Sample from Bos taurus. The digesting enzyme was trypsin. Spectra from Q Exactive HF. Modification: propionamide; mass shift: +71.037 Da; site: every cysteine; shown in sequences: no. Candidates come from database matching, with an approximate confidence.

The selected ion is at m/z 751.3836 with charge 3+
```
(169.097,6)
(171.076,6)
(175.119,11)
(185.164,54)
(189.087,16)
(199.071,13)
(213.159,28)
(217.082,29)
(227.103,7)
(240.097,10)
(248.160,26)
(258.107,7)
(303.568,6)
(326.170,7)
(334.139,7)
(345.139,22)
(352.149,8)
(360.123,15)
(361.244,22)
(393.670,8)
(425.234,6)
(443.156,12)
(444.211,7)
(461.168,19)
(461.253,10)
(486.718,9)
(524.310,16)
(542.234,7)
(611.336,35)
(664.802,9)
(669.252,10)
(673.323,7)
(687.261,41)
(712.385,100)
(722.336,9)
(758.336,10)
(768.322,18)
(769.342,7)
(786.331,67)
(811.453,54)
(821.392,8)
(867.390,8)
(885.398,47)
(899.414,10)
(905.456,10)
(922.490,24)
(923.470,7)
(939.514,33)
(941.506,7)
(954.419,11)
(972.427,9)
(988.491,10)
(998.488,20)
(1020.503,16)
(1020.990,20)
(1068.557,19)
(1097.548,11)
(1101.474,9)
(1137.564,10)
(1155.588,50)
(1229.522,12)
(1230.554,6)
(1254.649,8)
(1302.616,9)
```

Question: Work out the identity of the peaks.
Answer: int. TS-H2O 171.076; a2 185.164; int. TS 189.087; int. SE-H2O 199.071; b2 213.159; int. SE 217.082; int. PE 227.103; int. EQ-H2O 240.097; y2 248.160; int. EQ 258.107; int. PEV 326.170; int. TSY-H2O 334.139; int. SEQ 345.139; int. TSY 352.149; int. PN(deam)M(ox) 360.123; y3 361.244; b4 425.234; int. VSEQ 444.211; int. PN(deam)M(ox)T 461.168; y8-H2O++ 461.253; y4 524.310; y5 611.336; b6 673.323; int. PN(deam)M(ox)TPE 687.261; y6 712.385; y7 811.453; b8 899.414; y16-H2O++ 905.456; y8-NH3 922.490; y8 939.514; y18-CH4SO++ 988.491; b9 998.488; y18++ 1020.503; y9 1068.557; b10 1097.548; y10-H2O 1137.564; y10 1155.588; y11 1254.649

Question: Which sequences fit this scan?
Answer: LVPN(deam)M(ox)TPEVVSEQVTSYLTK
Probability correct: 0.95